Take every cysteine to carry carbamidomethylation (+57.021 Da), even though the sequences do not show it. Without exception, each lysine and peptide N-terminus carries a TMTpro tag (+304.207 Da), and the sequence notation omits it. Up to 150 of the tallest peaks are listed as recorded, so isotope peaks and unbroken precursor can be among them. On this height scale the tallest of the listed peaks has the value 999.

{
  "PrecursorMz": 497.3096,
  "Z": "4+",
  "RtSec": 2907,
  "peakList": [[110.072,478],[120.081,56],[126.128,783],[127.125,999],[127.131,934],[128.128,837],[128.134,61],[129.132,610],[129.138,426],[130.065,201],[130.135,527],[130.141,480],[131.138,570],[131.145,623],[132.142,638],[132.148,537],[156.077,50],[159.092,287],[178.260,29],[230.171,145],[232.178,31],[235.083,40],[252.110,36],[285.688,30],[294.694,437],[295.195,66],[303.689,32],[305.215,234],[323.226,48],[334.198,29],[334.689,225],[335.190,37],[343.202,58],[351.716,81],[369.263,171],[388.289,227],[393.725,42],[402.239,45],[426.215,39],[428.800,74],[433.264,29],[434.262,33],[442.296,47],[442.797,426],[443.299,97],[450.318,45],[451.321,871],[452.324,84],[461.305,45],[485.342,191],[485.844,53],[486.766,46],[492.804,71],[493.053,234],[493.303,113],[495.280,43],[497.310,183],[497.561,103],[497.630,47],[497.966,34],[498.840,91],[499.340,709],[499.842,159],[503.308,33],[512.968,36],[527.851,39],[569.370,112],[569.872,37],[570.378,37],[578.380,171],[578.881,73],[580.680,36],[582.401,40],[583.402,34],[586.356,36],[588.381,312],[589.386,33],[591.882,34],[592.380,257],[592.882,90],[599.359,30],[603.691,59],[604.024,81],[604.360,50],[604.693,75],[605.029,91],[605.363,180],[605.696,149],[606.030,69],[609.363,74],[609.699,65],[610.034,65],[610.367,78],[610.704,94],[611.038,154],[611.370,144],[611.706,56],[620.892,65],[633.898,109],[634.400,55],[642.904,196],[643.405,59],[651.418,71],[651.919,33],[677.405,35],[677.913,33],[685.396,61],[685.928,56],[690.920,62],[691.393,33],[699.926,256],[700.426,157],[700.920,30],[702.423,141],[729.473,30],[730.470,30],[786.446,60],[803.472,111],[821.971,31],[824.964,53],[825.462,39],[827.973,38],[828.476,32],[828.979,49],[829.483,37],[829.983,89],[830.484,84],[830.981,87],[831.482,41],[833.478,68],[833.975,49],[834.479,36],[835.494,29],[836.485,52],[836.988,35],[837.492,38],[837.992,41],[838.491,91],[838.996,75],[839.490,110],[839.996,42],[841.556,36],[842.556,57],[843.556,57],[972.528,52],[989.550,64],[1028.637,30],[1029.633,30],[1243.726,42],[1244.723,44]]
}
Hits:
1. KFIWTNHK: confident
Error: +3.0 ppm | Intensity explained: 72% | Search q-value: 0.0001 | Protein: NADH dehydrogenase [ubiquinone] 1 alpha subcomplex subunit 12 (Ndufa12, Q7TMF3) | Residues: 107-114 | Protein's organism: Mus musculus | Measured neutral mass: 1985.209 Da
Interpreted peaks: 127.125 = tag reporter, 127.131 = tag reporter, 451.321 = y1, 128.128 = tag reporter, 126.128 = tag reporter, 499.340 = b3^2, 132.142 = tag reporter, 131.145 = tag reporter, 129.132 = tag reporter, 131.138 = tag reporter, 132.148 = tag reporter, 130.135 = tag reporter, 130.141 = tag reporter, 110.072 = imm(H), 294.694 = y2^2, 129.138 = tag reporter, 442.797 = b2^2, 588.381 = y2, 159.092 = imm(W), 592.380 = b4^2, 699.926 = b6^2, 305.215 = tag ion, 493.053 = prec-NH3^4, 642.904 = b5^2, 497.310 = prec^4, 369.263 = b1^2, 499.842 = b3^2+i, 700.426 = b6^2+i, 702.423 = y3, 493.303 = prec-NH3^4+i, 803.472 = y4, 633.898 = b5-H2O^2, 497.561 = prec^4+i, 443.299 = b2^2+i, 592.882 = b4^2+i, 452.324 = y1+i, 351.716 = y3^2, 492.804 = prec-H2O^4, 295.195 = y2^2+i, 989.550 = y5, 690.920 = b6-H2O^2, 128.134 = tag reporter, 685.396 = y3-NH3, 786.446 = y4-NH3, 643.405 = b5^2+i, 343.202 = y3-NH3^2, 120.081 = imm(F), 634.400 = b5-H2O^2+i, 972.528 = y5-NH3, 486.766 = y5-NH3^2, 402.239 = y4^2, 495.280 = y5^2, 393.725 = y4-NH3^2, 252.110 = NH internal, 589.386 = y2+i

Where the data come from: The biological material was derived from Mus musculus. The sample: material: heart. Protease: trypsin. These are HCD spectra acquired on Orbitrap Fusion Lumos.